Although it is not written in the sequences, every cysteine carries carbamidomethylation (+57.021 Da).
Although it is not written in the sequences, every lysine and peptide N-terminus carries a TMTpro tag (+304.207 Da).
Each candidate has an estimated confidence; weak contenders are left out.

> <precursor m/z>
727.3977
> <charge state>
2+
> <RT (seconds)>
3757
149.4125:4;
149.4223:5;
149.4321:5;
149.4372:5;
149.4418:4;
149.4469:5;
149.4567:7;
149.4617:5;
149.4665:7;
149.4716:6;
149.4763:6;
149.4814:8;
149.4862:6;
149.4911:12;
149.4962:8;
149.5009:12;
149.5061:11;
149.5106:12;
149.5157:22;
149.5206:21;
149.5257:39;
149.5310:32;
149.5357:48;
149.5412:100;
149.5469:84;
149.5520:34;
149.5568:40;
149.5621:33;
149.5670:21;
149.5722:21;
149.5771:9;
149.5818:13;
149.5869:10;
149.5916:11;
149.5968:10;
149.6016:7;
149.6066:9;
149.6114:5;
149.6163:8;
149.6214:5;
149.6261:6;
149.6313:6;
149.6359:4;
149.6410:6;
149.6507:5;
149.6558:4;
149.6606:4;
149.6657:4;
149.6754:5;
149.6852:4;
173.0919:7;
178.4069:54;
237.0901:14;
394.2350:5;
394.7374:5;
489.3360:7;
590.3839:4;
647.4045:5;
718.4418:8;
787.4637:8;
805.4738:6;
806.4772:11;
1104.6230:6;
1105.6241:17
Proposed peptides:
- AITGASLADIM(+15.99)A	80%
Observed mass: 1452.781 Da
Explained peaks:
ion	m/z
y2-64	173.0919
y2	237.0901
b2	489.3360
b3	590.3839
b4	647.4045
b5	718.4418
b6-18	787.4637
b6	805.4738
b9	1104.6230

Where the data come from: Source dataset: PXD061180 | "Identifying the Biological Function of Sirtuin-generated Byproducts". Organism of origin: Homo sapiens. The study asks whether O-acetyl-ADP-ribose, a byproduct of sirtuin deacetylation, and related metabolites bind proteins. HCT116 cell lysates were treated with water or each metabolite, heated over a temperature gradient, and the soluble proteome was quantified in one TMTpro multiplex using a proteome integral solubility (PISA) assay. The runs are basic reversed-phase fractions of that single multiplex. Experimental condition: strain: HCT116; material: cell lysate; extract: soluble fraction after 48-58 °C heat gradient; multiplexed treatments: water control, O-acetyl-ADP-ribose, ADP-ribose, nicotinamide, NAD, AMP (1 mM each). The peptides come from proteins digested with trypsin. Instrument: Orbitrap Fusion Lumos, HCD.